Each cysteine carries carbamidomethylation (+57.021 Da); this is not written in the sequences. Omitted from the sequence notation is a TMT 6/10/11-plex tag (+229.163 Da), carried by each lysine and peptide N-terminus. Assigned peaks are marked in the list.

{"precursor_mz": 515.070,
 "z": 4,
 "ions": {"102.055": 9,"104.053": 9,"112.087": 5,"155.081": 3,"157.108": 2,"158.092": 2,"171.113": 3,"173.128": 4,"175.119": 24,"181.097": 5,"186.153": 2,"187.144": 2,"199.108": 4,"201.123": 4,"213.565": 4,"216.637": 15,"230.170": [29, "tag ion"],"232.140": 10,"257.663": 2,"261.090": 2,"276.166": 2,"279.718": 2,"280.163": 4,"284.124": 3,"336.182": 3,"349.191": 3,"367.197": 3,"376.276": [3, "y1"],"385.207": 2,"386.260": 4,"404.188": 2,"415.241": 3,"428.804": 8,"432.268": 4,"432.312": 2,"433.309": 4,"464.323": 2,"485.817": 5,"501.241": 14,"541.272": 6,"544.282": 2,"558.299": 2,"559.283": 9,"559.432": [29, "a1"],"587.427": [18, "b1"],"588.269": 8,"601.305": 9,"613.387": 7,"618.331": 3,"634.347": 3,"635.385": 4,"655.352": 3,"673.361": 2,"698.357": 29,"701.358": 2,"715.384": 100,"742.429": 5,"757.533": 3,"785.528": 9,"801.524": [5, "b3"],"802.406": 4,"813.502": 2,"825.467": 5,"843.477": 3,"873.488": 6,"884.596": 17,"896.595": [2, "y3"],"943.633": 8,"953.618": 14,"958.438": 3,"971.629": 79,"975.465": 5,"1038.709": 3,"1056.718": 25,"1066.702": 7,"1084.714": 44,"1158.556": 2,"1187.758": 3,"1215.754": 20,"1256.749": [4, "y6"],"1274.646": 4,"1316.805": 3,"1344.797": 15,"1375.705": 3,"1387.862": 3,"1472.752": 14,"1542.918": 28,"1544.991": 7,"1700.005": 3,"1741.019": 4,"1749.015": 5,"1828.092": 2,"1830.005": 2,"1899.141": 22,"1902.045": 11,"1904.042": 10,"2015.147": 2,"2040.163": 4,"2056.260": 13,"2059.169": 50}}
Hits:
#1 KVDCSIYKK	90%
Modified residues: only the fixed ones
Molecular formula: C82[13C]16H165N17[15N]4O23S
Calculated mass: 2056.2526 Da
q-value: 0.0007
Source protein: Serine protease inhibitor Kazal-type 7 (SPINK7, P58062)
Protein positions: 29-37
Species: Homo sapiens
Neutral mass: 2056.251 Da
Stretches of unproven order: V2-D3, C4-I6, Y7-K8

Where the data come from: The sample derives from Homo sapiens. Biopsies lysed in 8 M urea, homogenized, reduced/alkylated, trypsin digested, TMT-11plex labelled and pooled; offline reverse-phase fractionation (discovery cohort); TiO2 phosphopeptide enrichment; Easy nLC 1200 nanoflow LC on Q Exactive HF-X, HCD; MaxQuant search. Sample details: material: esophageal biopsy; multiplexed: Barrett's esophagus, paired adjacent normal and non-Barrett's control biopsies. The digestion used trypsin. Instrument = Q Exactive HF-X. Fragment m/z values are singly charged equivalents where a charge could be assigned, and as recorded otherwise.